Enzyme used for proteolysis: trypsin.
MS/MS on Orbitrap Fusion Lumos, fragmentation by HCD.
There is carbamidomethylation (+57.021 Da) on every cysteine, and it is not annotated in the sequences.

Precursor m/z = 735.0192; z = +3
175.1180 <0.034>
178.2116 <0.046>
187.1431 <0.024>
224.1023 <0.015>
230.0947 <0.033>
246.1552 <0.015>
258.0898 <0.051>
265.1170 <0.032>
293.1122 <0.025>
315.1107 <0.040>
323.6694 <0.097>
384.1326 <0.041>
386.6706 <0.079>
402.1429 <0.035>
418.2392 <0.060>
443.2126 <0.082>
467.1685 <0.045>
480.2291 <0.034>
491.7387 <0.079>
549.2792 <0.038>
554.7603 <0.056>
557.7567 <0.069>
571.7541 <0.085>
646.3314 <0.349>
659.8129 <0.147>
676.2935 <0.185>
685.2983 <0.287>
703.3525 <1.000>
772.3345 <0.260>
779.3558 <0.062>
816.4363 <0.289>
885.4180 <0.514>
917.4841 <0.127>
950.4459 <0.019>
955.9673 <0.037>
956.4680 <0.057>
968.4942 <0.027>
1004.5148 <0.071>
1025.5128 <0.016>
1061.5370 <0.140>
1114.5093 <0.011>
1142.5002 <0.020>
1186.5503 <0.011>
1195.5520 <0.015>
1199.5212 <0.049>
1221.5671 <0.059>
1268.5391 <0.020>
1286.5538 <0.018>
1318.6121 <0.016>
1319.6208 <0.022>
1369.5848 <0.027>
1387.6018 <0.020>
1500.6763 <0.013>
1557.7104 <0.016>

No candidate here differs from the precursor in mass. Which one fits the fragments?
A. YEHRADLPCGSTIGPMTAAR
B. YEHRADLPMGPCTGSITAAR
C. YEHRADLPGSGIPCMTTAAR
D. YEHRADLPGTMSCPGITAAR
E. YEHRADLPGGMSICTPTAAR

Answer: A
Count the b and y ions that match: 29 for A, 13 for B, 13 for C, 13 for D and 13 for E.

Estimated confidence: 0.99
Fragment assignments:
- y1, 175.1180
- internal-PC-CO, 230.0947
- y2, 246.1552
- internal-PC, 258.0898
- a2, 265.1170
- b2, 293.1122
- internal-PCG, 315.1107
- y6^2, 323.6694
- b6^2, 386.6706
- internal-PCGS, 402.1429
- y4, 418.2392
- b7^2, 443.2126
- internal-HRAD, 480.2291
- b8^2, 491.7387
- y5, 549.2792
- b9^2, 571.7541
- y6, 646.3314
- y13^2, 659.8129
- b12-H2O^2, 685.2983
- y7, 703.3525
- b6, 772.3345
- b14^2, 779.3558
- y8, 816.4363
- b7, 885.4180
- y9, 917.4841
- y18^2, 955.9673
- y18^2 iso1, 956.4680
- y10, 1004.5148
- y11, 1061.5370
- a9, 1114.5093
- b9, 1142.5002
- b10, 1199.5212
- y12, 1221.5671
- b11-H2O, 1268.5391
- b11, 1286.5538
- y13, 1318.6121
- y13 iso1, 1319.6208
- b12-H2O, 1369.5848
- b12, 1387.6018
- b13, 1500.6763
- b14, 1557.7104